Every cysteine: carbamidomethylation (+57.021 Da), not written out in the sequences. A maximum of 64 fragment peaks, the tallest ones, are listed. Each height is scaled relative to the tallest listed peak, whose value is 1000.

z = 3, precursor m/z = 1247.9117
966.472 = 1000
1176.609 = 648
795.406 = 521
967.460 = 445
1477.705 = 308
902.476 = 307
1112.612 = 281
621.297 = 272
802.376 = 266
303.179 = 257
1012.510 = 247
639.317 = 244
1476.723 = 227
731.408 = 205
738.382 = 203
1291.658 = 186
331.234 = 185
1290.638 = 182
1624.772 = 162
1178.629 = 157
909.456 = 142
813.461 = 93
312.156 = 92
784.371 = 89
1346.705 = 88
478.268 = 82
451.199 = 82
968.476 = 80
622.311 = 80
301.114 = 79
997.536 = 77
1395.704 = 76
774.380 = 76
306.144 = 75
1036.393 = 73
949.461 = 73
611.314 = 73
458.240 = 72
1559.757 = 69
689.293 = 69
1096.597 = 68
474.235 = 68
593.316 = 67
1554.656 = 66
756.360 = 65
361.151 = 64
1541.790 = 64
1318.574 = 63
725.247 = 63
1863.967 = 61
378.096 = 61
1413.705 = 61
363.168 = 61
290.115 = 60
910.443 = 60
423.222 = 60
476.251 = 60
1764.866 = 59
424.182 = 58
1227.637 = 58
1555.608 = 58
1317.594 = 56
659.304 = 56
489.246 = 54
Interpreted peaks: y3 331.23, y4 478.27, y6 738.38, y7 795.41, y8 909.46, y9 966.47, y11 1176.61, y12 1290.64, y14 1476.72, b6 639.32, b7 802.38, b9 1012.51, b14 1541.79, y7-CH4SO 731.41, y9-CH4SO 902.48, y9-NH3 949.46, y11-CH4SO 1112.61, b5-H2O 474.24, b6-H2O 621.30, b7-H2O 784.37, a7 774.38, int. GEN 301.11, int. SAF 306.14, int. PDV 312.16, int. DM[Oxidation]D 378.10, int. PLPD 423.22, int. PDVAFE 659.30
What it could be:
1. LGYSAFYPLPDVAFEDM[Oxidation]DAFGENPIGNGPYM[Oxidation]LAK (confidence 90%)
Mods: oxidation on M17 and oxidation on M31; Elemental formula: C172H245N37O53S2; Calculated monoisotopic mass: 3740.7055 Da; Precursor error: +2.1 ppm; Matched intensity: 62%; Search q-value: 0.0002; Source protein: ABC transporter substrate-binding protein (MLI01_17770, A0A4Y4B843); Position in protein: 182-215; Precursor neutral mass: 3740.713 Da; Residues whose order the peaks leave open: L1-F6, P8-L9, P10-F14, E15-F20, G21-E22, P24-I25, P29-Y30, L32-K34

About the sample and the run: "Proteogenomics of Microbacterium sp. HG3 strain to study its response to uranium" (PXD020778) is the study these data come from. This one is from Microbacterium sp. Conditions of this sample: strain: HG3. The protein sample was treated with trypsin for digestion. The experiment used Q Exactive HF as its mass spectrometer.